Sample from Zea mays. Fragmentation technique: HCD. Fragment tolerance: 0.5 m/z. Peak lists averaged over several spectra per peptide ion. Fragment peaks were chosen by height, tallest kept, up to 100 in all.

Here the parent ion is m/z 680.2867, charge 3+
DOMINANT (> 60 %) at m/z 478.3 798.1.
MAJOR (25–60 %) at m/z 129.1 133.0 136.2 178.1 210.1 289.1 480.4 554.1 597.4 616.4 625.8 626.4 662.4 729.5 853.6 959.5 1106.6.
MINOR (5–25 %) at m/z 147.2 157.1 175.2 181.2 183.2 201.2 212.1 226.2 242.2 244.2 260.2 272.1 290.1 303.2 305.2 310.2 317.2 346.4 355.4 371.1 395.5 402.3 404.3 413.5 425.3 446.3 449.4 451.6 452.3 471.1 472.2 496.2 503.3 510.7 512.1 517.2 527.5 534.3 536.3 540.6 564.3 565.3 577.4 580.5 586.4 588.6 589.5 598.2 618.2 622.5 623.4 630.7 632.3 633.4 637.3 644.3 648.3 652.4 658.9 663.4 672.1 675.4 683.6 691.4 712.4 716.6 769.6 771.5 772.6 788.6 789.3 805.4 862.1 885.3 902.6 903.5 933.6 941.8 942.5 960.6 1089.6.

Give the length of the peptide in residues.
It has 19 residues.

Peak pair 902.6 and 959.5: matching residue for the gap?
The peaks are 56.9 apart, matching glycine (G) with residue mass 57.0.

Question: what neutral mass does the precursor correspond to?
2037.838 Da, where the mass equals 3 times (m/z − 1.00728).

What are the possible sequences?
GVC[Carbamidomethyl]QGGDDGSFGPNNC[Carbamidomethyl]NRK
ID confidence: 0.99
Alternatives: -

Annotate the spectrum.
129.1 [a2 or y1-H2O], 147.2 [y1], 157.1 [b2], 303.2 [y2], 317.2 [b3], 554.1 [y9 2+], 577.4 [y4], 597.4 [y10 2+], 625.8 [y11 2+], 683.6 [y12 2+], 691.4 [y5], 769.6 [y14 2+], 789.3 [b8], 798.1 [y15 2+], 805.4 [y6], 862.1 [y16 2+], 902.6 [y7], 903.5 [y7 isotope], 959.5 [y8], 960.6 [y8 isotope], 1106.6 [y9]

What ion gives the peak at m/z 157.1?
m/z 157.1 is due to b2, that is, the first 2 residues (GV), charge 1+.

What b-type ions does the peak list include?
b2, b3 and b8.